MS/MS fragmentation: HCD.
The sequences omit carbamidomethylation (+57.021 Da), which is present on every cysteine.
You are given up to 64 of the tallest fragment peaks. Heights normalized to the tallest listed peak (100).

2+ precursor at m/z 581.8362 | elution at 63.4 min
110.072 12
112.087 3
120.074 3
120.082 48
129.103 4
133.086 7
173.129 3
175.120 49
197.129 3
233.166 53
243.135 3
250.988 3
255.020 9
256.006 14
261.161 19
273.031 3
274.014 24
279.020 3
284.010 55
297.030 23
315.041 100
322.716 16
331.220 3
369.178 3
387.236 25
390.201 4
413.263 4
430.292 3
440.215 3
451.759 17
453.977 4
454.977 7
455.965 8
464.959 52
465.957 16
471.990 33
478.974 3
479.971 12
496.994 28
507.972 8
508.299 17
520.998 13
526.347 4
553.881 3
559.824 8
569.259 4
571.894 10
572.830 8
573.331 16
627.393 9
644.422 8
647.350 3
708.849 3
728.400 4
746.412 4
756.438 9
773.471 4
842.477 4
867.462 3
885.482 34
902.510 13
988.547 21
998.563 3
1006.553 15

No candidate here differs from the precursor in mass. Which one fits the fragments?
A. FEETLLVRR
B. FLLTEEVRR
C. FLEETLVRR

Answer: C

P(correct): 0.99
Marked peaks:
y1	175.120
y2	331.220
y3	430.292
y5	644.422
y5^2	322.716
y6	773.471
y6^2	387.236
y7	902.510
y7^2	451.759
y8^2	508.299
b2	261.161
b3	390.201
b8	988.547
y3-NH3	413.263
y4-NH3	526.347
y5-NH3	627.393
y6-NH3	756.438
y7-NH3	885.482
y8-NH3	998.563
a2	233.166
prec-H2O^2	572.830
int LE	243.135
imm R-NH3	112.087
imm F	120.082